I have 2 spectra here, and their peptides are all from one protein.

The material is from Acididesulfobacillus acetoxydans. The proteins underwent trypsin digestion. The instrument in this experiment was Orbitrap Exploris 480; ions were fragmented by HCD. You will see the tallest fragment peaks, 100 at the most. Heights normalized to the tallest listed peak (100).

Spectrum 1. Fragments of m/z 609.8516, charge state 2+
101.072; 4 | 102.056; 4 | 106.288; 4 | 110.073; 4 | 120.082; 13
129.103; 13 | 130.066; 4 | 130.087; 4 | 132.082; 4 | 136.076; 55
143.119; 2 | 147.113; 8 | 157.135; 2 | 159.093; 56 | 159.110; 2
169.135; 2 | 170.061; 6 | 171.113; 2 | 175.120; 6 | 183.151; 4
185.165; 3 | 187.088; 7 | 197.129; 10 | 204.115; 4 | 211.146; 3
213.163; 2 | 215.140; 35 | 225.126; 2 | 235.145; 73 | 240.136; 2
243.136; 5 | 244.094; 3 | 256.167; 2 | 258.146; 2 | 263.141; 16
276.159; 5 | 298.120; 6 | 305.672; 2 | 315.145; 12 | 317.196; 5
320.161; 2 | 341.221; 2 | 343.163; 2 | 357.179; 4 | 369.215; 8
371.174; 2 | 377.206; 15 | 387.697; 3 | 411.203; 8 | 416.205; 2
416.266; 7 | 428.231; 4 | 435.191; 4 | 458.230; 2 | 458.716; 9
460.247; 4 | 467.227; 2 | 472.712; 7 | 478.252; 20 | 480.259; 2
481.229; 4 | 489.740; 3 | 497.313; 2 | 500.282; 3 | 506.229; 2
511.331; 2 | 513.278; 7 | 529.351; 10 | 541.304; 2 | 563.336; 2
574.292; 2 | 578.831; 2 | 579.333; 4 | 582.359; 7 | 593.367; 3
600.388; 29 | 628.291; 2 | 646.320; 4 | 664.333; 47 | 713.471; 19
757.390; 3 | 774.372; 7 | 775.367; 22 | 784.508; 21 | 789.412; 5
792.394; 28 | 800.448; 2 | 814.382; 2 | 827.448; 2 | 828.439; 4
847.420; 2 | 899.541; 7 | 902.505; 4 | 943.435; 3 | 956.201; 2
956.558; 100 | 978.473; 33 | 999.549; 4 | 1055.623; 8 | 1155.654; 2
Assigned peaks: 956.558 y10 | 235.145 a2 | 136.076 immonium Y | 600.388 y6 | 784.508 y8 | 713.471 y7 | 263.141 b2 | 529.351 y5 | 1055.623 y11 | 416.266 y4 | 899.541 y9 | 175.120 y1 | 317.196 y3 | 357.179 int(GDAL) | 435.191 b4 | 902.505 b9 | 244.094 int(GDA) | 320.161 b3 | 343.163 int(VGDA) | 256.167 int(ALA) | 506.229 b5
Top hit: YVGDALALVAAR, probability 0.99
Another precursor seems to contribute: ELWQWTTEK/2 at m/z 610.81, with 147.113 y1 | 243.136 b2 | 276.159 y2 | 377.206 y3 | 478.252 y4 | 664.333 y5 | 792.394 y6 | 978.473 y7

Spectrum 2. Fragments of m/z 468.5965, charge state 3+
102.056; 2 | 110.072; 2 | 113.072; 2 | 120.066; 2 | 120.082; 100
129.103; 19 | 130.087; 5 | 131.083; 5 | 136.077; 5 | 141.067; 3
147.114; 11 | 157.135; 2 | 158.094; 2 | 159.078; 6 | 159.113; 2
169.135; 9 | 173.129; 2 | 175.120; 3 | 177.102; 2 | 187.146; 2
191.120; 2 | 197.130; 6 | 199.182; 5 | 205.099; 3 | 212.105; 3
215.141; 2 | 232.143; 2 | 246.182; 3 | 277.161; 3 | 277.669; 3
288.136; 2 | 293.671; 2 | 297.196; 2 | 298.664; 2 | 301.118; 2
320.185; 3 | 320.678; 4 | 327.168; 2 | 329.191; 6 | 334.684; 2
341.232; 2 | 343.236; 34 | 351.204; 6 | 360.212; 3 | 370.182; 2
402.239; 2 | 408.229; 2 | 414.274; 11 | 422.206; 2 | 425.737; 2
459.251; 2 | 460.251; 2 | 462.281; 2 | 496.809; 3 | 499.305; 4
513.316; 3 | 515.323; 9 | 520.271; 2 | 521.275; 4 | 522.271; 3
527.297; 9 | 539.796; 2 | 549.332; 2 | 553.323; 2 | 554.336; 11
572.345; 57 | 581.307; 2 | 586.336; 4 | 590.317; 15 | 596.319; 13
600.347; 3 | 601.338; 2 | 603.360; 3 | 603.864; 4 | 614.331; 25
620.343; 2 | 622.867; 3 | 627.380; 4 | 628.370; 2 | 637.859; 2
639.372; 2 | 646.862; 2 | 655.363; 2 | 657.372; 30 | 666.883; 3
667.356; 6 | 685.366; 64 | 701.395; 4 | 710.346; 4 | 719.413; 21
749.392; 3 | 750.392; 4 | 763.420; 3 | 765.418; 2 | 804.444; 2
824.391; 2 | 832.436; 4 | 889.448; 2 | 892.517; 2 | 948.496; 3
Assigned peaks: 120.082 immonium F | 685.366 b7 | 572.345 y6 | 343.236 y3 | 657.372 a7 | 614.331 b6 | 719.413 y7 | 129.103 y1-H2O | 596.319 b6-H2O | 147.114 y1 | 414.274 y4 | 554.336 y6-H2O | 527.297 b5 | 515.323 y5 | 169.135 int(PV-CO) | 351.204 y7-H2O²⁺ | 159.078 int(SA) | 197.130 int(PV) | 667.356 b7-H2O | 130.087 y1-NH3 | 131.083 int(SA-CO) | 499.305 a5 | 832.436 b8 | 586.336 a6 | 522.271 b11-H2O²⁺ | 246.182 y2 | 141.067 int(SA-H2O) | 277.669 y6-H2O²⁺ | 205.099 int(FG) | 360.212 y7²⁺ | 191.120 b4-NH3²⁺ | 327.168 int(GTAP) | 804.444 a8 | 177.102 int(FG-CO) | 298.664 b6-H2O²⁺ | 157.135 a2 | 341.232 b3 | 102.056 immonium E
Top hit: ALRGESAFGTAPVK, probability 0.99

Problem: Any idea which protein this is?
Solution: Aldehyde oxidase and xanthine dehydrogenase, a/b hammerhead domain protein (DEACI_0286, A0A8S0WR06).

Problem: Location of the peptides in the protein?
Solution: ALRGESAFGTAPVK (146-159), YVGDALALVAAR (253-264).

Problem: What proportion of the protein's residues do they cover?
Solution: 26 of its 882 residues (3%).